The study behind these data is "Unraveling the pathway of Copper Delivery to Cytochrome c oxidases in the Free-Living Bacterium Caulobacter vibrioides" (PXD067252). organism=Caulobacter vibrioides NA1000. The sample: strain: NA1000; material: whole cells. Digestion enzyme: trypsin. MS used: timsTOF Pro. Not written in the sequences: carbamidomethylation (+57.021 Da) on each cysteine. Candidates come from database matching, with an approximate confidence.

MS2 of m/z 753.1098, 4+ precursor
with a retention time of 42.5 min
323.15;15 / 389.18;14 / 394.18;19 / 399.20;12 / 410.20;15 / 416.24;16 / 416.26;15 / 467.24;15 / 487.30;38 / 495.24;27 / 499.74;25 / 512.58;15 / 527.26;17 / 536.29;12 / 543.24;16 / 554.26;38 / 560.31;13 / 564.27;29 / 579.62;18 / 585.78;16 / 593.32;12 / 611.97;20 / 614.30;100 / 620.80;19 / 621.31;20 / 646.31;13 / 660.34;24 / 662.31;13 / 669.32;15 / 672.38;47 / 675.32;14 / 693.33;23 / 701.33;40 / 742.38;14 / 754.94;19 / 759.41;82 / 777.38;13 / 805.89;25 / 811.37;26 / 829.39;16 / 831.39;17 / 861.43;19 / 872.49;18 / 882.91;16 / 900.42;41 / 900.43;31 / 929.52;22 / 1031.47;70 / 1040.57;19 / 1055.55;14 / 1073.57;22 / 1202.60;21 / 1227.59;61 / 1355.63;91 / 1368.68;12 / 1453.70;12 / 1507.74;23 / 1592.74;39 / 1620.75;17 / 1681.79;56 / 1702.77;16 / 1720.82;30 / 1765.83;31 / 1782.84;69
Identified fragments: y_4 at 554.26, y_5 +F at 701.33, y_6 +Q at 829.39, y_7 +A at 900.43, y_8 +M at 1031.47, y_10 +PV at 1227.59, y_10²⁺ at 614.30, b_3 +NAH at 323.15, b_4 +A at 394.18, b_5 +T at 495.24, b_7 +PT at 693.33, b_9 +PA at 861.43, b_10²⁺ +H at 499.74, b_11²⁺ +E at 564.27, b_12²⁺ +I at 620.80, b_13 +D at 1355.63, b_15²⁺ +PT at 777.38, b_16²⁺ +G at 805.89, b_17 +A at 1681.79, b_18 +T at 1782.84, y_3-H2O at 389.18, b_7-H2O at 675.32, b_13-H2O²⁺ at 669.32, b_16-H2O at 1592.74, b_18-NH3 at 1765.83, b_18-H2O²⁺ at 882.91, a_5 at 467.24, int PVMA at 399.20, b_12²⁺+i at 621.31
Proposed peptide: NAHATPTPAHEIDPTGATPVMAQFFEMK (firm)
Mods: none
Calculated monoisotopic mass: 3008.4161 Da
Mass error: -2.0 ppm
Matched intensity: 56%
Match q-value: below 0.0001
Protein's organism: Caulobacter vibrioides
Stretches of unproven order: N1-H3, P6-T7, P8-A9, P14-T15, P19-V20, F25-K28
Apparently also in the isolation window: LGQFDVVVTVEGSGLSGQAGAIR (3+), giving y_4 at 416.26, y_5 at 487.30, b_6 at 660.34, y_7 at 672.38, y_8 at 759.41, y_10 at 929.52, y_12 at 1073.57